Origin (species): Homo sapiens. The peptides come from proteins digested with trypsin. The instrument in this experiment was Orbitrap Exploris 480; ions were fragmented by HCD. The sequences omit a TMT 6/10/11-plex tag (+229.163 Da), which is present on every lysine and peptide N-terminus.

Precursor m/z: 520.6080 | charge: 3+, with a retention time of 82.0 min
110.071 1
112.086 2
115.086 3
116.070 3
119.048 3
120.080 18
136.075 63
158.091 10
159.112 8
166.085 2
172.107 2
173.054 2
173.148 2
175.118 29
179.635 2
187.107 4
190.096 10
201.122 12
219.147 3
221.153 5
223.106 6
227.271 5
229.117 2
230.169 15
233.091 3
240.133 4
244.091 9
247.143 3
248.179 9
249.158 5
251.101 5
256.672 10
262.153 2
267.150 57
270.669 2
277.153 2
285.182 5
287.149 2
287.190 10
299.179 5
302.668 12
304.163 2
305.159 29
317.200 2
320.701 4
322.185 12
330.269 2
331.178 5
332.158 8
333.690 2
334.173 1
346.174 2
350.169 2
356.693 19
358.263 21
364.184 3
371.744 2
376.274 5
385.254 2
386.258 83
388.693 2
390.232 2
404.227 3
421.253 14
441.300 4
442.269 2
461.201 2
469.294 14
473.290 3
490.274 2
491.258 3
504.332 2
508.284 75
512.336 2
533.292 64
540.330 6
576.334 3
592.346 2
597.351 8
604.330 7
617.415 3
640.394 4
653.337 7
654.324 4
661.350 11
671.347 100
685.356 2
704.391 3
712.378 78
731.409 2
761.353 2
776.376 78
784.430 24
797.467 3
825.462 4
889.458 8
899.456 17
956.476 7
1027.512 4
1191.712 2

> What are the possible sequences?
  GVM[+15.9949]AGDIYSVFR (near certain)

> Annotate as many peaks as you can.
y1 (175.118), y2 (322.185), y3 (421.253), y4 (508.284), y5 (671.347), y6 (784.430), y7 (899.456), y8 (956.476), y9 (1027.512), b1 (287.190), b2 (386.258), b3 (533.292), b4 (604.330), b5 (661.350), b6 (776.376), b7 (889.458), y1-NH3 (158.091), y2-NH3 (305.159), y3-NH3 (404.227), y4-H2O (490.274), y4-NH3 (491.258), y5-H2O (653.337), y5-NH3 (654.324), b3-CH4SO (469.294), b4-CH4SO (540.330), b5-CH4SO (597.351), b6-CH4SO (712.378), b7-CH4SO (825.462), a2 (358.263), a4 (576.334), int(SV-CO) (159.112), int(GD) (173.054), int(SV) (187.107), int(DI-CO) (201.122), int(VF-CO) (219.147), int(YS-CO) (223.106), int(DI) (229.117), int(YS-H2O) (233.091), int(AGD) (244.091), int(VF) (247.143), int(IY-CO) (249.158), int(YS) (251.101), int(IY) (277.153), int(YSV-H2O) (332.158), int(SVF) (334.173), int(IYS-H2O) (346.174), int(YSV) (350.169), int(IYS) (364.184), immonium R-NH3 (112.086), immonium F (120.080), immonium Y (136.075), intact tag (230.169)